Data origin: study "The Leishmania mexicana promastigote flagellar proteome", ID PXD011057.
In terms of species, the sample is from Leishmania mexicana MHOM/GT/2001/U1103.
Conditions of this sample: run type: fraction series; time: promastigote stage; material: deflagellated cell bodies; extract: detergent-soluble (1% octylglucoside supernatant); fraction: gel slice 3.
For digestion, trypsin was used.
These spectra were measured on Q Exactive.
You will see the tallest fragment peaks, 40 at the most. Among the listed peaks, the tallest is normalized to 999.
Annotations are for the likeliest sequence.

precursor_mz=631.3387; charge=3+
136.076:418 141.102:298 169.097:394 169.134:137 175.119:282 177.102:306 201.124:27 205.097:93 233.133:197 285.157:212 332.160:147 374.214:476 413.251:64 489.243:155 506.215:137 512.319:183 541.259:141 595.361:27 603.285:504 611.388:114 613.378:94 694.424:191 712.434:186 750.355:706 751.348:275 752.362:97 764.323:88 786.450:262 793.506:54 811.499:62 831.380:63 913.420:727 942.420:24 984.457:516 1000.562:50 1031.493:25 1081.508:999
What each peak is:
ion	m/z
y1 +R	175.119
y3 +AQ	374.214
y4 +D	489.243
y5 +N	603.285
y6 +F	750.355
y7 +Y	913.420
y8 +A	984.457
y9 +P	1081.508
y9++	541.259
b4	413.251
b5 +V	512.319
b6 +V	611.388
b7 +T	712.434
b8 +V	811.499
b7-H2O	694.424
internal PA-CO	141.102
internal PA	169.097
internal VT	201.124
internal NAV	285.157
internal PAY	332.160
imm Y	136.076
Top candidate: VKNAVVTVPAYFNDAQR, 99%
Mods: none; Formula: C85H134N24O25; Theoretical neutral mass: 1890.9952 Da; Precursor error: -0.5 ppm; Matched intensity: 78%; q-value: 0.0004; Protein: Glucose-regulated protein 78 (LMXM_28_1200, E9AZT9); Residues: 171-187